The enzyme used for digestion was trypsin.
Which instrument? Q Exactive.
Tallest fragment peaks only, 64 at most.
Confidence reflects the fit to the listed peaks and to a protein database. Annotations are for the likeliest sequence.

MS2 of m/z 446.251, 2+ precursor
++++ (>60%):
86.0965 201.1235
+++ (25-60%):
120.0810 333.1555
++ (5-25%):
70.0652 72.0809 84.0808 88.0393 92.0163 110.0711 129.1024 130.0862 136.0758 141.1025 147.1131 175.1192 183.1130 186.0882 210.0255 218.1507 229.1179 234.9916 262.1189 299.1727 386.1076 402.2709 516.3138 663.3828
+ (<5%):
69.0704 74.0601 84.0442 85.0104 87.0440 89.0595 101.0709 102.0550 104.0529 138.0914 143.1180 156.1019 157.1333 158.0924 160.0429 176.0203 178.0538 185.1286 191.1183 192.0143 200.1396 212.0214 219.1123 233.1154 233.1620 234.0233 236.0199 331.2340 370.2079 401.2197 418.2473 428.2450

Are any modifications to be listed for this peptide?
No, none.

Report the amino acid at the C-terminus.
Lysine, symbol K.

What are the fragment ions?
84.08 imm K-17, 86.10 imm L/I, 88.04 a1, 120.08 imm F, 129.10 y1-18, 130.09 y1-17, 147.11 y1, 157.13 AI-28 internal, 158.09 NA-28 internal, 185.13 AI internal, 186.09 NA internal, 200.14 y2-18, 201.12 a2, 218.15 y2, 229.12 b2, 262.12 FN internal, 299.17 NAI internal, 331.23 y3, 333.16 FNA internal, 370.21 NAIA internal, 402.27 y4, 516.31 y5, 663.38 y6

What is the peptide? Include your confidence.
DLFNAIAK
Assignment confidence: secure

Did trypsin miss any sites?
None were missed.